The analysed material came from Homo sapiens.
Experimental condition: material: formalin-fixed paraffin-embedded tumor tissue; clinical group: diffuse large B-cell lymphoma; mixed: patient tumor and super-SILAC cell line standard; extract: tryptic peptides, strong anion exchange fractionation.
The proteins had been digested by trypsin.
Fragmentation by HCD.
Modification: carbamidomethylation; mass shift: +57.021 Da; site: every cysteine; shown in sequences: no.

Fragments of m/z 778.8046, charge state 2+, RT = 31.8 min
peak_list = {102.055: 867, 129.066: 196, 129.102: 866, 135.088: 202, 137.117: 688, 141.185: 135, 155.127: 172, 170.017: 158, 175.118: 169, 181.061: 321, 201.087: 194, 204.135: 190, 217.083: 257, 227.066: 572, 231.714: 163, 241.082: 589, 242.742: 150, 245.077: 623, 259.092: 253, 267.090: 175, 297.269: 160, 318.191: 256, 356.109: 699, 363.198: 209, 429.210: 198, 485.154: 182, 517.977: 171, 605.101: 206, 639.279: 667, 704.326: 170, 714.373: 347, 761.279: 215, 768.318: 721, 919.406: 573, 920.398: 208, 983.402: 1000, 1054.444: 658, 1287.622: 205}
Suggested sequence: EDEEASQEEM[+15.9949]STR
ID confidence: high
Molecular formula: C58H93N17O31S | Organism: Homo sapiens | Precursor neutral mass: 1555.595 Da | Order not fixed by the main ion series: E1-D2, S6-Q7, E9-M10, S11-T12
Peaks accounted for: 175.118 y1 | 363.198 y3 | 639.279 y5 | 768.318 y6 | 983.402 y8 | 1054.444 y9 | 245.077 b2 | 919.406 y8-64 | 227.066 b2-18 | 356.109 b3-18 | 485.154 b4-18 | 102.055 a1 | 217.083 a2 | 201.087 internal EA | 241.082 internal EE-18 | 259.092 internal EE